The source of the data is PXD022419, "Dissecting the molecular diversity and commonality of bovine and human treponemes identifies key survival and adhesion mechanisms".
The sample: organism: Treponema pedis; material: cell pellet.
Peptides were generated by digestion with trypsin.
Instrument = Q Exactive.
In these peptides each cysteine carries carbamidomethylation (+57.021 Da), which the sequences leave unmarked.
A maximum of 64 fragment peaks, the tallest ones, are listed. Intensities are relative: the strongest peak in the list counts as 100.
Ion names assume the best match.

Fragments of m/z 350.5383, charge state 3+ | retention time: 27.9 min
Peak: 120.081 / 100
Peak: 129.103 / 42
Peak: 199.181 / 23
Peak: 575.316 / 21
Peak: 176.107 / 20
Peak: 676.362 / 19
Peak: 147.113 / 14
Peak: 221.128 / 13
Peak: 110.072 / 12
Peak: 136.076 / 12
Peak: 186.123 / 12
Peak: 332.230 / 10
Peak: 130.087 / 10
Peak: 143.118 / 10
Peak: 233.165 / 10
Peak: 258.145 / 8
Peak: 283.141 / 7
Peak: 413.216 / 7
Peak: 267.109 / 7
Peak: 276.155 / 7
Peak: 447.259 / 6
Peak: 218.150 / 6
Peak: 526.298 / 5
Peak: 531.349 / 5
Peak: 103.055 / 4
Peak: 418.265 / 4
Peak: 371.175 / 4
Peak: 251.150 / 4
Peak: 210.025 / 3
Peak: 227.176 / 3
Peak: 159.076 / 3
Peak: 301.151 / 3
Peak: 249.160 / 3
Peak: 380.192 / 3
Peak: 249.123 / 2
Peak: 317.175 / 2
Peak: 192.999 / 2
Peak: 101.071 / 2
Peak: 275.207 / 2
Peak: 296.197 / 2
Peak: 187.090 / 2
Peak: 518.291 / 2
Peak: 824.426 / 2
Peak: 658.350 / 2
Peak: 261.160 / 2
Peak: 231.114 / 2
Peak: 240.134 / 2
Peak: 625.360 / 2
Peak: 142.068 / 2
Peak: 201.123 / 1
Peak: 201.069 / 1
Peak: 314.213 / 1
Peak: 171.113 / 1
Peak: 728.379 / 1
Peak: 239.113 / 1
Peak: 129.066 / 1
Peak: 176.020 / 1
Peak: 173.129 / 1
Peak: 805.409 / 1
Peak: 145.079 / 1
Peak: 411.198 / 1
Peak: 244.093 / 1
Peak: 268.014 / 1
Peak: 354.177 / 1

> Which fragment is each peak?
101.071 = internal-GA-28 | 120.081 = imm F | 129.066 = internal-GA | 129.103 = y1-18 | 130.087 = y1-17 | 147.113 = y1 | 159.076 = internal-TG | 186.123 = internal-GK | 199.181 = a2 | 221.128 = internal-FT-28 | 227.176 = b2 | 231.114 = internal-FT-18 | 233.165 = internal-IF-28 | 244.093 = internal-GAD | 249.123 = internal-FT | 261.160 = internal-IF | 275.207 = y2 | 301.151 = internal-DGK | 332.230 = y3 | 447.259 = y4 | 518.291 = y5 | 575.316 = y6 | 658.350 = y7-18 | 676.362 = y7

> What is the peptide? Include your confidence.
IIFTGADGKK [0.99]

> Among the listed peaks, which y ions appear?
y1, y2, y3, y4, y5, y6 and y7.

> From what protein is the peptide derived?
Peptidase S9 prolyl oligopeptidase (TPE_0725, S6A342, Treponema pedis), residues 256 to 265.